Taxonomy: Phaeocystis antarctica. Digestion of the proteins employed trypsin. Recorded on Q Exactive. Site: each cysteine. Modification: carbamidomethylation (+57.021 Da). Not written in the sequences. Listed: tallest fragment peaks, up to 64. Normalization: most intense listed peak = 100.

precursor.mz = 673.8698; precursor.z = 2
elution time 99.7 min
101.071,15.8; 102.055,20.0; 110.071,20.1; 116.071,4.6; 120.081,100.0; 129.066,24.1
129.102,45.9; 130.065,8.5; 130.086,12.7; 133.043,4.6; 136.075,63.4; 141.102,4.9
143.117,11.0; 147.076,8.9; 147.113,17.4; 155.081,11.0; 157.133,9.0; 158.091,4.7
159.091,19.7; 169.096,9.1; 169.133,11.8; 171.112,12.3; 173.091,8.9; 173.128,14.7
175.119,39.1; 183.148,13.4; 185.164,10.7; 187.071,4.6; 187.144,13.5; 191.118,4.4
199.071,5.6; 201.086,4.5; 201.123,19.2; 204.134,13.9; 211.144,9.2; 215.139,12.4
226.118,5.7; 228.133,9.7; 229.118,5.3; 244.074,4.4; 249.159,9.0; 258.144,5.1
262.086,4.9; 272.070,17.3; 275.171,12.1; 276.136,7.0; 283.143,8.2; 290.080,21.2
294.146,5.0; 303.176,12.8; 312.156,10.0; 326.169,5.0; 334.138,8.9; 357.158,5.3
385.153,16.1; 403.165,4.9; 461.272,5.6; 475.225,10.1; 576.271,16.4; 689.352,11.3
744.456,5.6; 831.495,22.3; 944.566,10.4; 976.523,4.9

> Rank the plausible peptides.
  ECLLSGLLSVAGK [99%]

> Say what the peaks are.
102.055 = a1 | 129.102 = y1-H2O | 130.086 = y1-NH3 | 133.043 = immonium C(cam) | 147.113 = y1 | 204.134 = y2 | 228.133 = VAG internal | 258.144 = y3-NH3 | 262.086 = a2 | 272.070 = b2-H2O | 275.171 = y3 | 290.080 = b2 | 385.153 = b3-H2O | 403.165 = b3 | 461.272 = y5 | 744.456 = y8 | 831.495 = y9 | 944.566 = y10

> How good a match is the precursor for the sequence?
Taking 673.8710 as the calculated m/z, the error equals -1.8 ppm.

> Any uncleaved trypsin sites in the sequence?
Zero missed sites.

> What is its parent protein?
Rab GDP dissociation inhibitor (PANT1444_LOCUS17475, A0A7S0HWU8), residues 23 to 35.

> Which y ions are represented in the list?
y1, y2, y3, y5, y8, y9 and y10.